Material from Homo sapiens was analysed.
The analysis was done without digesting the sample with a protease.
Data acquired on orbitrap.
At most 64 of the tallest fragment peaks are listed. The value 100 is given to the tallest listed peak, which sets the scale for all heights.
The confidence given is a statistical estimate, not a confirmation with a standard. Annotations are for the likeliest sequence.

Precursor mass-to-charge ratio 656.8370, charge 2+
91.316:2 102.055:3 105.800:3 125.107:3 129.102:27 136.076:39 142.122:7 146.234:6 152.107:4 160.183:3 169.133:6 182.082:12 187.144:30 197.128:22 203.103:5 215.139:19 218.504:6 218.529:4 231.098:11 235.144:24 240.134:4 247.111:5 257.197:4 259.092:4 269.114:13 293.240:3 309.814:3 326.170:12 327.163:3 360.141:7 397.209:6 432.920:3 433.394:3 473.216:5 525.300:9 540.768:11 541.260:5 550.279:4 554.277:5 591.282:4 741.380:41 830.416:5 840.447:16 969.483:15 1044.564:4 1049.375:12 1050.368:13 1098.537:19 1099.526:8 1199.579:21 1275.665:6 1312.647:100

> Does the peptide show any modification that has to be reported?
No, nothing to report.

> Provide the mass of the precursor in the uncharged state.
Result 1311.659 Da; calc: (m/z − 1.00728) × 2.

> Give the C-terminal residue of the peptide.
It is tyrosine (Y).

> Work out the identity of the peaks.
m/z 182.08: y1 +Y
m/z 269.11: y2 +S
m/z 397.21: y3 +K
m/z 525.30: y4 +K
m/z 741.38: y6 +SE
m/z 840.45: y7 +V
m/z 969.48: y8 +E
m/z 1098.54: y9 +E
m/z 1199.58: y10 +T
m/z 215.14: b2 +LT
m/z 1044.56: b9
m/z 540.77: y9-H2O^2
m/z 541.26: y9-NH3^2
m/z 591.28: y10-H2O^2
m/z 197.13: b2-H2O
m/z 326.17: b3-H2O
m/z 554.28: b5-H2O
m/z 187.14: a2
m/z 203.10: internal TE-CO
m/z 231.10: internal TE
m/z 257.20: internal KK
m/z 259.09: internal EE
m/z 360.14: internal TEE
m/z 102.06: imm. E
m/z 136.08: imm. Y

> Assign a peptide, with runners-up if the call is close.
LTEEVSEKKSY
Est. probability: 99%

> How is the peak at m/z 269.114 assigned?
For m/z 269.114, the assignment is y2: the last 2 residues (SY), charge 1+.

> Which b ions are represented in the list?
b2 and b9.